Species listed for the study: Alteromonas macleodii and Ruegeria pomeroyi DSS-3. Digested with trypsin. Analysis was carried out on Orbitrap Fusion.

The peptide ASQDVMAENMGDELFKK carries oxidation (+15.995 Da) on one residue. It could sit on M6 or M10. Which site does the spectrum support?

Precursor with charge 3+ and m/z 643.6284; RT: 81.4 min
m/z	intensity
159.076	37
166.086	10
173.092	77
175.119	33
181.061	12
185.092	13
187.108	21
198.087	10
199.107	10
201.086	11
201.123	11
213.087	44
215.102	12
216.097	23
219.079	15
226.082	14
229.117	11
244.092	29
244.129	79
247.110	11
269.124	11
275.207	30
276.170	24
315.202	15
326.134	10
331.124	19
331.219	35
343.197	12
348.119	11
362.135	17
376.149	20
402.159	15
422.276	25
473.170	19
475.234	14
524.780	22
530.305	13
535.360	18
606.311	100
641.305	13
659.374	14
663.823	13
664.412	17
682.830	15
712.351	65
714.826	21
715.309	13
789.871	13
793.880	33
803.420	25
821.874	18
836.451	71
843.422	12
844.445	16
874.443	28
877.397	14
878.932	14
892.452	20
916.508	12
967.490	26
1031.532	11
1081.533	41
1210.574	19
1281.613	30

The site is M6, that is, ASQDVM[Oxidation]AENMGDELFKK. Ion(s) y8 at 967.490, y9 at 1081.533 and y11 at 1281.613: match for M6, no match for M10.

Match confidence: high
Fragment assignments: 275.207 -> y2; 422.276 -> y3; 535.360 -> y4; 836.451 -> y7; 967.490 -> y8; 1081.533 -> y9; 1210.574 -> y10; 1281.613 -> y11; 641.305 -> y11++; 714.826 -> y12++; 821.874 -> y14++; 159.076 -> b2; 402.159 -> b4; 682.830 -> y12-CH4SO++; 789.871 -> y14-CH4SO++; 877.397 -> y15-NH3++; 269.124 -> b3-H2O; 331.124 -> SQD internal; 362.135 -> DVM[Oxidation] internal